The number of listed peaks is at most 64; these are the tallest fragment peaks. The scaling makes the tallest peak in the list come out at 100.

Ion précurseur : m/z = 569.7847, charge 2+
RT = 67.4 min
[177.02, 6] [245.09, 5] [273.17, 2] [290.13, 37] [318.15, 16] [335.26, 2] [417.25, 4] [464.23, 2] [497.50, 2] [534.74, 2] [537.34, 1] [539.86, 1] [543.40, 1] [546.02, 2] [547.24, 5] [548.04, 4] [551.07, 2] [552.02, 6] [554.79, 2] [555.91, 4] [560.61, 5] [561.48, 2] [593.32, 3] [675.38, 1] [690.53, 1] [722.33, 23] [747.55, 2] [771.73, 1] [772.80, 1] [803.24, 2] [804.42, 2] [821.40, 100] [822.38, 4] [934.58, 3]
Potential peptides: {"(+57.02)-FIVEEESTK": "likely, 80%"}
Observed mass: 1137.555 Da
Peaks accounted for:
ion	m/z
y5+	593.32
y6+	722.33
y7+	821.40
y8+	934.58
b2+	318.15
b3+	417.25
b5+	675.38
a1+	177.02
a2+	290.13
y7+ M+1	822.38

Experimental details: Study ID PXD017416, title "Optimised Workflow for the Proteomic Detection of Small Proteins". Sample species: Bacillus subtilis subsp. subtilis str. 168. Sample details: strain: 168 trp+; material: cells; extract: Lys-C digest; method: LTQ Orbitrap Elite, CID. Fragmentation method: CID. Low-resolution MS/MS; allow 0.5 m/z on fragment masses.